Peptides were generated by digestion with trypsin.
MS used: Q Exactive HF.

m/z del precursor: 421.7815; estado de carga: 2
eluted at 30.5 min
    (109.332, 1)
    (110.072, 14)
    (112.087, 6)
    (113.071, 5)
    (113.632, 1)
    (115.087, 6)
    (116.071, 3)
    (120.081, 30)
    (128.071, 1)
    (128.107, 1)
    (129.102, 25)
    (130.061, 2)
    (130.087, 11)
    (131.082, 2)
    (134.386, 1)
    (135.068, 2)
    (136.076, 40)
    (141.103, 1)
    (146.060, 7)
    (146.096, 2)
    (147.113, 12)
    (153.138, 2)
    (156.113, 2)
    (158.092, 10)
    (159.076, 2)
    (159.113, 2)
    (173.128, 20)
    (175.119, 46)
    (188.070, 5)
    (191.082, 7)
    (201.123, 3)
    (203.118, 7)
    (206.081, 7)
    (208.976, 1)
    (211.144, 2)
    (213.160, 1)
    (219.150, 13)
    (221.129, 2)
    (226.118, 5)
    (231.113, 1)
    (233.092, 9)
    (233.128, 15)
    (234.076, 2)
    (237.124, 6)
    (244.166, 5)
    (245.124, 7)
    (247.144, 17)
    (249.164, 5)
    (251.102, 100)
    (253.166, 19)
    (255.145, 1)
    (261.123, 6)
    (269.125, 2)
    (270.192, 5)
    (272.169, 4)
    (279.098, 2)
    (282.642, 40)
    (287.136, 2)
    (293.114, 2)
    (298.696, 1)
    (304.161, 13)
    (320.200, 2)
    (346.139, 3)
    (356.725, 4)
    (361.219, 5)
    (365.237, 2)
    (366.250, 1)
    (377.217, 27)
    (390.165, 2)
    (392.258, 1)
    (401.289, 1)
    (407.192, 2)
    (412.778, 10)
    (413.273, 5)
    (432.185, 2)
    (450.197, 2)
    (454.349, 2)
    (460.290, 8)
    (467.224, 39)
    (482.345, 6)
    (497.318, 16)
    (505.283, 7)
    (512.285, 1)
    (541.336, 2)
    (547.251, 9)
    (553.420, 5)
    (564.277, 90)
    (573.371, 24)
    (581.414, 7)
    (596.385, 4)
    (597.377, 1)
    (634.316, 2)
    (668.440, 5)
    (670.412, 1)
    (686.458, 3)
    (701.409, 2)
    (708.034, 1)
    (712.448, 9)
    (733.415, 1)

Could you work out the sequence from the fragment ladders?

The precursor m/z of 421.7815 at charge 2+ translates to a neutral mass of 841.548 Da.

y series read C-terminus first; origin at water plus a proton (19.018):
y1 175.119: +156.101 = R
y3 361.219: +186.100 = possibly S + V
y4 460.290: +99.071 = V
y5 573.371: +113.081 = L/I
Beyond the last y ion, up to the whole peptide (MH+): 269.18 = possibly L/I + R

b series | from N-terminus | start H+ (1.007):
b2 270.192: +269.185 = possibly L/I + R
b4 482.345: +212.153 = possibly L/I + V
b5 581.414: +99.069 = V
b6 668.440: +87.026 = S
What is left from the last b ion to MH+ less water: 156.11 = R

Combined: <gap 269.185>LVVSR. These steps give only the mass of each gap. Any L could be I.

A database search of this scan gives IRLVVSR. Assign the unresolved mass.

269.185: IR, 269.185 by calculation
Its calculated mass is 841.550 Da, and the precursor gives 841.548.

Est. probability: 0.99
Explained peaks: 112.087 -> imm(R-NH3), 158.092 -> y1-NH3, 175.119 -> y1, 245.124 -> y2-NH3, 253.166 -> b2-NH3, 270.192 -> b2, 356.725 -> y6-NH3^2+, 361.219 -> y3, 365.237 -> y6^2+, 366.250 -> b3-NH3, 412.778 -> p-H2O^2+, 413.273 -> p-NH3^2+, 454.349 -> a4, 460.290 -> y4, 482.345 -> b4, 553.420 -> a5, 573.371 -> y5, 581.414 -> b5, 668.440 -> b6, 712.448 -> y6-NH3